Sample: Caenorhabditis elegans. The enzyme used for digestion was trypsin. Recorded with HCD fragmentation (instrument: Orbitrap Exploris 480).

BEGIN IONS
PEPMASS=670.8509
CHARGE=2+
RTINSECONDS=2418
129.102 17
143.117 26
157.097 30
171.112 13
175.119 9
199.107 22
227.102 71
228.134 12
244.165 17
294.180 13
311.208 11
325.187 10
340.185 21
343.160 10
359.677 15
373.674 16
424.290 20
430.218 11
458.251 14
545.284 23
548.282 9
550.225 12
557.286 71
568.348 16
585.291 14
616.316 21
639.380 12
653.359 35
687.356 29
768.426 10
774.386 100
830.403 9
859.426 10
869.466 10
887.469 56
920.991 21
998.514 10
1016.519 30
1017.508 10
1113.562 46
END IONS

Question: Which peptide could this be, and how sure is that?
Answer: VGAPEISAASPWR (confidence 0.99)

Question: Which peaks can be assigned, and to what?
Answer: 774.39: y7, 557.29: y10^2, 227.10: internal-PE, 887.47: y8, 1113.56: y10, 1016.52: y9, 157.10: b2, 687.36: y6, 545.28: y4, 199.11: internal-PE-28, 616.32: y5, 340.19: internal-PEI, 129.10: a2, 458.25: y3, 228.13: b3, 869.47: y8-18, 998.51: y9-18, 325.19: b4, 175.12: y1, 548.28: y10-18^2